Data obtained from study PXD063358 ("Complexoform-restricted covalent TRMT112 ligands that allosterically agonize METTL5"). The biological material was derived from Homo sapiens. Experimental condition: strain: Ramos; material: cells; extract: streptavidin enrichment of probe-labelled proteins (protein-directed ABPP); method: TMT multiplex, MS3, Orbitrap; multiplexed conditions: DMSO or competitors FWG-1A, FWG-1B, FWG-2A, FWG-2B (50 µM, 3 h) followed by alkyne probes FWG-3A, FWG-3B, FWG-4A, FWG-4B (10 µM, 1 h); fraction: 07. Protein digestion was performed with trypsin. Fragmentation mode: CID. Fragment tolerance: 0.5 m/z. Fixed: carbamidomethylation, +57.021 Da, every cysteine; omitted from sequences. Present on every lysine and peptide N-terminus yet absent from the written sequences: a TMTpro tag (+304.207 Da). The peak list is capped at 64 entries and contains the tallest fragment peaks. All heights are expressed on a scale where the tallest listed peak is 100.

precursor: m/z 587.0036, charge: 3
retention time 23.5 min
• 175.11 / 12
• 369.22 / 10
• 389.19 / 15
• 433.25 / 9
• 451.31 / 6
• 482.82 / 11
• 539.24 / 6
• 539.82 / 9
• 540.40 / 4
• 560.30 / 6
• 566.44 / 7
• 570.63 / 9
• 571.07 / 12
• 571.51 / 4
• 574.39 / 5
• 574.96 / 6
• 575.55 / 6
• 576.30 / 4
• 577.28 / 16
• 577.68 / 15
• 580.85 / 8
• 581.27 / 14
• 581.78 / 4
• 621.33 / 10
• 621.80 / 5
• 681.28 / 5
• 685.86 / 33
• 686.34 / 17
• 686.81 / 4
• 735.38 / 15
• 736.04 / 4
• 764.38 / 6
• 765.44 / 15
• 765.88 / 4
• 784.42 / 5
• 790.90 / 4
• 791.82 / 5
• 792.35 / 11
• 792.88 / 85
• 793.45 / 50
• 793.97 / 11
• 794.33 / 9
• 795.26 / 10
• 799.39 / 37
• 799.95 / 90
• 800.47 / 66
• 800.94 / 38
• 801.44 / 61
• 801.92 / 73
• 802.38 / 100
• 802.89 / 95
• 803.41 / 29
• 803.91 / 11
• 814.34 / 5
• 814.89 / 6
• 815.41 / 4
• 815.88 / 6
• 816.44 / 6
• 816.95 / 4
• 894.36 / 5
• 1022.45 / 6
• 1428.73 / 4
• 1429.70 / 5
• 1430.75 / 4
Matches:
#1 KQVNYEVDR | confident, 99%
Mods: only the fixed ones
Formula: C65[13C]14H129N17[15N]4O23
Theoretical neutral mass: 1757.9921 Da
Share of listed intensity explained: 21%
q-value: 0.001
Protein's organism: Homo sapiens
Residues the ladder does not order: none
Ion assignments:
| m/z | ion |
|---|---|
| 175.11 | y1 |
| 389.19 | y3 |
| 681.28 | y5 |
| 795.26 | y6 |
| 894.36 | y7 |
| 1022.45 | y8 |
| 369.22 | b1²⁺ |
| 433.25 | b2²⁺ |
| 482.82 | b3²⁺ |
| 539.82 | b4²⁺ |
| 621.33 | b5²⁺ |
| 685.86 | b6²⁺ |
| 735.38 | b7²⁺ |
| 792.88 | b8²⁺ |
| 581.27 | p-H2O³⁺ |